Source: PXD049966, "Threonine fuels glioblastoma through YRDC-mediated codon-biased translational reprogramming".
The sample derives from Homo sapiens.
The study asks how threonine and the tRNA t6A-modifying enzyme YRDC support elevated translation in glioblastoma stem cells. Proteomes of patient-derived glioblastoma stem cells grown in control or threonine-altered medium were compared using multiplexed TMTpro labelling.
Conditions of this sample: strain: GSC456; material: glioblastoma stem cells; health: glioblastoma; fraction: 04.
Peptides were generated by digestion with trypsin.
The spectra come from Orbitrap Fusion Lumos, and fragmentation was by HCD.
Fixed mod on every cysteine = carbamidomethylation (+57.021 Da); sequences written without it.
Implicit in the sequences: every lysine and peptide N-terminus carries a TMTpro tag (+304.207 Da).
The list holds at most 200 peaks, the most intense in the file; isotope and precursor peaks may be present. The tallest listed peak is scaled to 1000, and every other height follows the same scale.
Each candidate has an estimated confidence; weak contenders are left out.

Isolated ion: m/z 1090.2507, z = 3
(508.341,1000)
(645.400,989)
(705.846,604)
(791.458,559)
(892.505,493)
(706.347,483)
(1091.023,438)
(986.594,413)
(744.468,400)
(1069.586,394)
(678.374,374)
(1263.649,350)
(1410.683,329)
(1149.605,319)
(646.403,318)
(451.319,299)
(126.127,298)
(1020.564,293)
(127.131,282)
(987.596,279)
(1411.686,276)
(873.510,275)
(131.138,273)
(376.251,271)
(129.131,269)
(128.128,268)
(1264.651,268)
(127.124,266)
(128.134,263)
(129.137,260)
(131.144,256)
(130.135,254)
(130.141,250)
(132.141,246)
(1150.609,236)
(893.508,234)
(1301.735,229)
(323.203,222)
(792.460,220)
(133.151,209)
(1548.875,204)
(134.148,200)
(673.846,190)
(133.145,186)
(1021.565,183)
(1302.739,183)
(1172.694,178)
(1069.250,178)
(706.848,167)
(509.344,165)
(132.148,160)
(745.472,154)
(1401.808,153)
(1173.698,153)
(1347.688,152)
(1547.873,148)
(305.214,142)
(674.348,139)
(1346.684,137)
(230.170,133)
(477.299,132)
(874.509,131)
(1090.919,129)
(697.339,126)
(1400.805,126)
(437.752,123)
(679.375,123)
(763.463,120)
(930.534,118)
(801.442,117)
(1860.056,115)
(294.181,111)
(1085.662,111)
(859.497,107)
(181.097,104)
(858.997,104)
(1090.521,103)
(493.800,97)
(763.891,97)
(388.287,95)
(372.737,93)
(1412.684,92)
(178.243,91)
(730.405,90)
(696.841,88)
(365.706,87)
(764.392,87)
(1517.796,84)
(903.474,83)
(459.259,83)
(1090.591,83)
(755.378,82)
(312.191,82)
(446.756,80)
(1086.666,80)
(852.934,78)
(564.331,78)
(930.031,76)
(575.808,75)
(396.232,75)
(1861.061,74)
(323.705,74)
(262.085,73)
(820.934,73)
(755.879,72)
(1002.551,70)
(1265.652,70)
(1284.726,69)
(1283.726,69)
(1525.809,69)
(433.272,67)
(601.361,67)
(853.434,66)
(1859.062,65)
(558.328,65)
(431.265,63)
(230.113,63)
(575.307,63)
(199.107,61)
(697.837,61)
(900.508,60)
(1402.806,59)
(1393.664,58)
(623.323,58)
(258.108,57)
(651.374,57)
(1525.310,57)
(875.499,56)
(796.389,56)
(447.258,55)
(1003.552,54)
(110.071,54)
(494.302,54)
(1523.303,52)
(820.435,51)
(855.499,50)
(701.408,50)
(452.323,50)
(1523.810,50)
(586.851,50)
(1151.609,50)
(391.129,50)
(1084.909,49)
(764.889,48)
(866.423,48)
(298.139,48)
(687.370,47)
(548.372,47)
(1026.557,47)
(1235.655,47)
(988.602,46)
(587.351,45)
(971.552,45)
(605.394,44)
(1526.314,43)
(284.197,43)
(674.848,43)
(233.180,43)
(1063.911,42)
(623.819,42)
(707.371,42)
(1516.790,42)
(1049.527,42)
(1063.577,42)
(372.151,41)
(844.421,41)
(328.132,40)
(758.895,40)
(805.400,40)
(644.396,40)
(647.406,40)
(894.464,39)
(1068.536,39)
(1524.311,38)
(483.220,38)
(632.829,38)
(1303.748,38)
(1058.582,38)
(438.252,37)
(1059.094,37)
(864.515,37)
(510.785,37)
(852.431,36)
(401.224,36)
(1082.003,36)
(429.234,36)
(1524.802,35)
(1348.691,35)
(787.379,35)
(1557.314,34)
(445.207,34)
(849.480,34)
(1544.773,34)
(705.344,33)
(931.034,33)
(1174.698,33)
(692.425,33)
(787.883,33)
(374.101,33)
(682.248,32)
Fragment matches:
451.319	y1 +K
508.341	y2 +G
645.400	y3 +H
323.203	y3(2+)
744.468	y4 +V
372.737	y4(2+)
873.510	y5 +E
986.594	y6 +L
493.800	y6(2+)
1085.662	y7 +V
1172.694	y8 +S
586.851	y8(2+)
1301.735	y9 +E
651.374	y9(2+)
1400.805	y10 +V
1547.873	y11 +F
1859.062	y14 +PTL
930.031	y14(2+)
376.251	b1 +A
477.299	b2 +T
564.331	b3 +S
678.374	b4 +N
791.458	b5 +L
892.505	b6 +T
1020.564	b7 +Q
1149.605	b8 +E
1263.649	b9 +N
1410.683	b10 +M[Oxidation]
855.499	y5-H2O
1283.726	y9-H2O
1002.551	b7-H2O
1346.684	b10-CH4SO
1393.664	b10-NH3
763.463	a5
864.515	a6
1235.655	a9
181.097	int. PT-H2O
199.107	int. PT
230.113	int. TQ
258.108	int. QE
262.085	int. NM[Oxidation]
294.181	int. PTL-H2O
312.191	int. PTL
372.151	int. QEN
391.129	int. ENM[Oxidation]
429.234	int. ESVL
459.259	int. PTLF
558.328	int. PTLFV
687.370	int. PTLFVE
110.071	imm. H
305.214	intact tag
126.127	reporter ion
127.124	reporter ion
127.131	reporter ion
128.128	reporter ion
128.134	reporter ion
129.131	reporter ion
129.137	reporter ion
130.135	reporter ion
130.141	reporter ion
131.138	reporter ion
131.144	reporter ion
132.141	reporter ion
132.148	reporter ion
133.145	reporter ion
133.151	reporter ion
134.148	reporter ion
323.705	y3(2+)+i
452.323	y1+i
494.302	y6(2+)+i
509.344	y2+i
587.351	y8(2+)+i
646.403	y3+i
647.406	y3+2i
679.375	b4+i
745.472	y4+i
792.460	b5+i
874.509	y5+i
893.508	b6+i
930.534	y14(2+)+i
931.034	y14(2+)+2i
987.596	y6+i
988.602	y6+2i
1003.552	b7-H2O+i
1021.565	b7+i
1086.666	y7+i
1150.609	b8+i
1151.609	b8+2i
1173.698	y8+i
1174.698	y8+2i
1264.651	b9+i
1265.652	b9+2i
1284.726	y9-H2O+i
1302.739	y9+i
1303.748	y9+2i
1347.688	b10-CH4SO+i
1348.691	b10-CH4SO+2i
1401.808	y10+i
1402.806	y10+2i
1411.686	b10+i
1412.684	b10+2i
1548.875	y11+i
1860.056	y14+i
1861.061	y14+2i
Proposed sequence: ATSNLTQENM[Oxidation]PTLFVESVLEVHGK (confident, 99%)
Elemental formula: C131[13C]14H236N32[15N]4O46S
Mass error: -0.1 ppm
Intensity explained: 70%
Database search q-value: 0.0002
Organism: Homo sapiens
Neutral mass: 3267.730 Da